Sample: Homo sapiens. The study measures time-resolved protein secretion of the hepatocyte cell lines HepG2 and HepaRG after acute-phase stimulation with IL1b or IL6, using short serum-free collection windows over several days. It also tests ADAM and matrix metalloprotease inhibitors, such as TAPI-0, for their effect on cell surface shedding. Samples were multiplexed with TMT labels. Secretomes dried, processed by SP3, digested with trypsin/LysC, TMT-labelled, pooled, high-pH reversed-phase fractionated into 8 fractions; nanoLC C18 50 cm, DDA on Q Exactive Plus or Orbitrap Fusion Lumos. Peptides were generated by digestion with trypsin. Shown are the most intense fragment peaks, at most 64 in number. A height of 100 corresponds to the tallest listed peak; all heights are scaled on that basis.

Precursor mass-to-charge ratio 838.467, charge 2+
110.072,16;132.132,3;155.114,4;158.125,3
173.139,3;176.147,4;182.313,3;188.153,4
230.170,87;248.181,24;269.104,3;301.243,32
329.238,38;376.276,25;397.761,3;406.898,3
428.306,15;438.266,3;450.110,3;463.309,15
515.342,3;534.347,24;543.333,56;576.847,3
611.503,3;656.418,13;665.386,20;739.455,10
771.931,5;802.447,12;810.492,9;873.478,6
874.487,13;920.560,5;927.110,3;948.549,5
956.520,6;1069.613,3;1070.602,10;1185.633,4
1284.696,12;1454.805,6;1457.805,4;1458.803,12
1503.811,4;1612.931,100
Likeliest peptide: [TMT6plex]-VVDLM[Oxidation]AHMASK[TMT6plex], probability 0.99
Modified residues: a TMT 6/10/11-plex tag on the N-terminus, oxidation on M5 and a TMT 6/10/11-plex tag on K11
Source protein: Glyceraldehyde-3-phosphate dehydrogenase (GAPDH, P04406)
Residues: 324-334
Protein's organism: Homo sapiens
Order not shown by the fragments: none
Peak assignments: {"376.276": "y1", "463.309": "y2", "534.347": "y3", "665.386": "y4", "802.447": "y5", "873.478": "y6", "329.238": "b1", "428.306": "b2", "543.333": "b3", "656.418": "b4", "874.487": "b6", "956.520": "y7-CH4SO", "739.455": "b5-CH4SO", "810.492": "b6-CH4SO", "301.243": "a1", "515.342": "a3", "269.104": "HM internal", "110.072": "imm(H)", "230.170": "whole tag"}